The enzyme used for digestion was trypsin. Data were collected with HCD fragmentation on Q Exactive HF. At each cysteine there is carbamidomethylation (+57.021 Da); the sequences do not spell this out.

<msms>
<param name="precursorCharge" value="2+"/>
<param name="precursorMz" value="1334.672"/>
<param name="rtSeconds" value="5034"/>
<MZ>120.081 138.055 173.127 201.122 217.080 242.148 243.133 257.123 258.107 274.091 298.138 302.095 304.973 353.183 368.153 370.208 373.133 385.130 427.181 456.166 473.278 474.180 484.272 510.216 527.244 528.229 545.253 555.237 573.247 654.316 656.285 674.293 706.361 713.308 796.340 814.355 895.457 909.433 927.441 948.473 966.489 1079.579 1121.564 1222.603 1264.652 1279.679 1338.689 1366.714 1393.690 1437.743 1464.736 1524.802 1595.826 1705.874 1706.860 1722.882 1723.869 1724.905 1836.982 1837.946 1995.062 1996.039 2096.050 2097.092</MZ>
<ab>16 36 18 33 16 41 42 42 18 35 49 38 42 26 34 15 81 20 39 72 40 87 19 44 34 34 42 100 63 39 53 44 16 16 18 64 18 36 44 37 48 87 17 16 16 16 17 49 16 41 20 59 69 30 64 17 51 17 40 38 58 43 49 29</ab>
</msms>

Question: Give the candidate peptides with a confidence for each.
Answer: AGEDTVTGTLQASASSIHALQQQLEL
Assignment confidence: confident
Runners-up: none

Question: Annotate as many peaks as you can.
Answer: 173.127 [internal TV-CO]; 201.122 [internal TV]; 217.080 [internal DT]; 242.148 [internal LQ]; 243.133 [y2-H2O+]; 257.123 [internal QQ]; 258.107 [b3+]; 302.095 [internal GED]; 370.208 [internal LQQ]; 373.133 [b4+]; 456.166 [b5-H2O+]; 474.180 [b5+]; 484.272 [y4-H2O+]; 545.253 [a6+]; 555.237 [b6-H2O+]; 573.247 [b6+]; 656.285 [b7-H2O+]; 674.293 [b7+]; 713.308 [b8-H2O+]; 814.355 [b9-H2O+]; 927.441 [b10-H2O+]; 1079.579 [y9+]; 1279.679 [y11+]; 1366.714 [y12+]; 1437.743 [y13+]; 1524.802 [y14+]; 1595.826 [y15+]; 1705.874 [y16-H2O+]; 1706.860 [y16-NH3+]; 1723.869 [y16+]; 1836.982 [y17+]; 1995.062 [y19+]; 2096.050 [y20+]